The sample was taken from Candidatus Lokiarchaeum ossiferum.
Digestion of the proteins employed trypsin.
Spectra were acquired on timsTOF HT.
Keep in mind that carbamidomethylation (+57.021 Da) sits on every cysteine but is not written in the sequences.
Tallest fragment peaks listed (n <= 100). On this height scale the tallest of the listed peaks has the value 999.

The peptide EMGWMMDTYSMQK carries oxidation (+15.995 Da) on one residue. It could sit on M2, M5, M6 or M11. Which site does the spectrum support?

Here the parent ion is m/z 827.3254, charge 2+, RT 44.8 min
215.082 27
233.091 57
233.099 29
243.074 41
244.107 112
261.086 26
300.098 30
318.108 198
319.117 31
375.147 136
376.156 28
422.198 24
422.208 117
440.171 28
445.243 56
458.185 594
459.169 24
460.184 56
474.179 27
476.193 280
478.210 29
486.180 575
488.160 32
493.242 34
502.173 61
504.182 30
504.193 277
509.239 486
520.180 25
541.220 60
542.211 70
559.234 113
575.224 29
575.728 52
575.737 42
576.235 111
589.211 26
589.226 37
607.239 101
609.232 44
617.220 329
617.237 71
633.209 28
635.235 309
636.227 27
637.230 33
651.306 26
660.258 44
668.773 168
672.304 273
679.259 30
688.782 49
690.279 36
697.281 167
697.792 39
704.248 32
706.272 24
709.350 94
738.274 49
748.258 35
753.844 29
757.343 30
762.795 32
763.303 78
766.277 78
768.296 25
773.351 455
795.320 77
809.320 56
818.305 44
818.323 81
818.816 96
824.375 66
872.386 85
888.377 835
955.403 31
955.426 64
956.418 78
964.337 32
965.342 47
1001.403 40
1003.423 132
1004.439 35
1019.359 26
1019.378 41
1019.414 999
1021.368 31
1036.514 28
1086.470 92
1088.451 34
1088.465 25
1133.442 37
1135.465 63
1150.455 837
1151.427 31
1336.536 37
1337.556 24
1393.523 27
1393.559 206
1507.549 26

M11, not M6, is consistent with y4 at 509.239, y6 at 773.351 and y7 at 888.377. When tested against y4 at 509.239, y7 at 888.377 and y8 at 1019.414, the placement at M11 holds and the placement at M5 does not. M11 accounts for y7 at 888.377, y8 at 1019.414 and y9 at 1150.455, which M2 cannot do. Position of the modification: M11. Written out: EMGWMMDTYSM[+15.9949]QK.

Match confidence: 0.99
Peak annotations: 1019.414 = y8; 1150.455 = y9; 888.377 = y7; 486.180 = b4-H2O; 509.239 = y4; 773.351 = y6; 617.220 = b5-H2O; 635.235 = b5; 476.193 = a4; 504.193 = b4; 672.304 = y5; 1393.559 = y11; 318.108 = b3; 668.773 = y10^2+; 697.281 = y11^2+; 375.147 = int. MGW; 422.208 = y3; 244.107 = int. GW; 607.239 = a5; 818.816 = parent-NH3^2+; 709.350 = y6-CH4SO; 818.323 = parent-H2O^2+; 766.277 = b6; 795.320 = parent-CH4SO^2+; 824.375 = y7-CH4SO; 955.426 = y8-CH4SO; 445.243 = y4-CH4SO; 688.782 = y11-NH3^2+; 738.274 = a6; 660.258 = y10-NH3^2+; 575.737 = y9^2+; 1001.403 = y8-H2O; 1336.536 = y10; 1133.442 = y9-NH3; 748.258 = b6-H2O; 964.337 = b8-H2O; 762.795 = y12^2+; 300.098 = b3-H2O; 233.099 = a2; 1507.549 = b12; 261.086 = b2